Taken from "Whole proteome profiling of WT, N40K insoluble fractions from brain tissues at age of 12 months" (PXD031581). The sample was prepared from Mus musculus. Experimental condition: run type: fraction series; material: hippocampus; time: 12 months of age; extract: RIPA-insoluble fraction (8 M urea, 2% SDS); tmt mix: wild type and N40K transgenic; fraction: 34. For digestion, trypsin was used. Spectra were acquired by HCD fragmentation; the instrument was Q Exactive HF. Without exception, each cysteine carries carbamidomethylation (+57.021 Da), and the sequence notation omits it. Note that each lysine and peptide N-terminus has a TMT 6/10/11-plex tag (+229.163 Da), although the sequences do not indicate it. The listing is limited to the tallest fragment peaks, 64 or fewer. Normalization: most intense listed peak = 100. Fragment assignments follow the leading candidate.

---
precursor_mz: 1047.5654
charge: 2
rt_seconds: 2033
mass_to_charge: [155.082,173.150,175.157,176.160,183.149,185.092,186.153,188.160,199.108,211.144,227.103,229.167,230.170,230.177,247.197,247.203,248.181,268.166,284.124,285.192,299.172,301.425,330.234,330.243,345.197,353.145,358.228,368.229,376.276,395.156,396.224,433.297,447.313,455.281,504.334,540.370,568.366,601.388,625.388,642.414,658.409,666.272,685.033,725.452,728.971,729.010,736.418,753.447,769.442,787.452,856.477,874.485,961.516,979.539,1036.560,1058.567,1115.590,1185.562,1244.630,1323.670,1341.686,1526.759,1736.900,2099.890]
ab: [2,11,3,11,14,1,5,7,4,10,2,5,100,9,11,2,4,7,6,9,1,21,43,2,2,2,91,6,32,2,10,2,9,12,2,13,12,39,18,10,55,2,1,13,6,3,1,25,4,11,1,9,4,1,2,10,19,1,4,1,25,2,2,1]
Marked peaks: 376.276 -> y1 +K, 447.313 -> y2 +A, 504.334 -> y3 +G, 601.388 -> y4 +P, 658.409 -> y5 +G, 787.452 -> y6 +E, 874.485 -> y7 +S, 961.516 -> y8 +S, 1058.567 -> y9 +P, 1115.590 -> y10 +G, 1244.630 -> y11 +E, 1341.686 -> y12 +P, 1526.759 -> y14 +GQ, 1736.900 -> y16 +PI, 358.228 -> b1 +Q, 455.281 -> b2 +P, 568.366 -> b3 +I, 625.388 -> b4 +G, 753.447 -> b5 +Q, 979.539 -> b7 +PE, 1036.560 -> b8 +G, 769.442 -> y6-H2O, 856.477 -> y7-H2O, 1323.670 -> y12-H2O, 736.418 -> b5-NH3, 330.234 -> a1, 540.370 -> a3, 725.452 -> a5, 155.082 -> internal-GP, 183.149 -> internal-PI-CO, 185.092 -> internal-PS, 199.108 -> internal-PE-CO, 211.144 -> internal-PI, 227.103 -> internal-PE, 268.166 -> internal-PIG, 284.124 -> internal-PEG, 299.172 -> internal-IGQ, 396.224 -> internal-PIGQ, 230.170 -> tag ion
Suggested sequence: QPIGQPEGPSSEGPGAK (0.99)
Formula: C85[13C]8H150N22[15N]2O30 | Monoisotopic mass: 2093.1159 Da | Bond coverage: 16 of 16 | Taxon: Mus musculus | Observed mass: 2093.116 Da | Residues whose order the peaks leave open: none